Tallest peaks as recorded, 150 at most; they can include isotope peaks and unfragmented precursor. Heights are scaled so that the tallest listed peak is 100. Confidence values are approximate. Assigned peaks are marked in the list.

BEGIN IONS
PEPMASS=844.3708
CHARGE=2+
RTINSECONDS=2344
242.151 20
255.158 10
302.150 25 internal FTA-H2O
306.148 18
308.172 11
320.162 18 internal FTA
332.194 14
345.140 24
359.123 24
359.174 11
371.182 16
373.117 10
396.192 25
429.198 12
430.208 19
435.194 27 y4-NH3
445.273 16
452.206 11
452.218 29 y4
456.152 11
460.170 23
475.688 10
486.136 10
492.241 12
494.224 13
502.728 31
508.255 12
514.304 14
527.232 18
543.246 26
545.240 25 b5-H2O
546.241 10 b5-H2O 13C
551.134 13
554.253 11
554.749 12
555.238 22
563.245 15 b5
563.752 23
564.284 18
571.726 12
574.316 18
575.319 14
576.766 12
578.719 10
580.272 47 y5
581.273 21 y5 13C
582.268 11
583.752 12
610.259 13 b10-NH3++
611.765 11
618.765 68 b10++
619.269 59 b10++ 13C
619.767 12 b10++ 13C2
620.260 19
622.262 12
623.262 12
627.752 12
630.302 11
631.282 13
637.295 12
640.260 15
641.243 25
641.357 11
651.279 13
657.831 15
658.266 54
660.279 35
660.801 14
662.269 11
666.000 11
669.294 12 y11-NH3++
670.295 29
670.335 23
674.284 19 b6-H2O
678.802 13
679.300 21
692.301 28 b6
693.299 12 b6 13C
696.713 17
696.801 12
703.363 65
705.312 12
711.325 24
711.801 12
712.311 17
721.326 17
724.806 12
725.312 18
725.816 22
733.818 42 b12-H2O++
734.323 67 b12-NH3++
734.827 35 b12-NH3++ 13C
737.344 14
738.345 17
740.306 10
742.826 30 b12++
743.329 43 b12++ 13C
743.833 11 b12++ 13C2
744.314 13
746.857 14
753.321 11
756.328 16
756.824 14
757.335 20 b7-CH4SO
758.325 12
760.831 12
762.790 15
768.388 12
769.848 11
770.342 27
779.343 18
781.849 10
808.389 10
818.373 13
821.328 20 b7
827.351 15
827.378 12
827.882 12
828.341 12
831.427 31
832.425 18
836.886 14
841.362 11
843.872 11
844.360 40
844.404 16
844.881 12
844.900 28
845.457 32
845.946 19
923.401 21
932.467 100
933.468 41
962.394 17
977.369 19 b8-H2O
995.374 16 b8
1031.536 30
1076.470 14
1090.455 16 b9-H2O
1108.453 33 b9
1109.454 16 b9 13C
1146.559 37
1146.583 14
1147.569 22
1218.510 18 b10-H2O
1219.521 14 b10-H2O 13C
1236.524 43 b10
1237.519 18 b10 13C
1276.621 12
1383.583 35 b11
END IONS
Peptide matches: {"EGM[Oxidation]TKEEC[Propionamide]LQFTAN": "almost certain"}
Modified residues: oxidation on M3 and propionamide on C8
Elemental formula: C69H110N18O27S2
Theoretical neutral mass: 1686.7229 Da
Error: +2.4 ppm
Matched intensity: 31%
Bonds covered: 8 of 13
Protein: Proteasome subunit beta type-6 (PSMB6, P28072)
Species: Homo sapiens
Measured neutral mass: 1686.727 Da
Peptide ends: one end was not made by the enzyme
Residues the ladder does not order: E1-K5, A13-N14

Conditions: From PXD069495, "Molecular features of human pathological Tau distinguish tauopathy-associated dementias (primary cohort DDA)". The sample analysed here came from Homo sapiens. The sample: material: cerebral cortex; clinical group: chronic traumatic encephalopathy; extract: sarkosyl-insoluble fraction. Proteins were digested with trypsin. MS used: timsTOF Pro.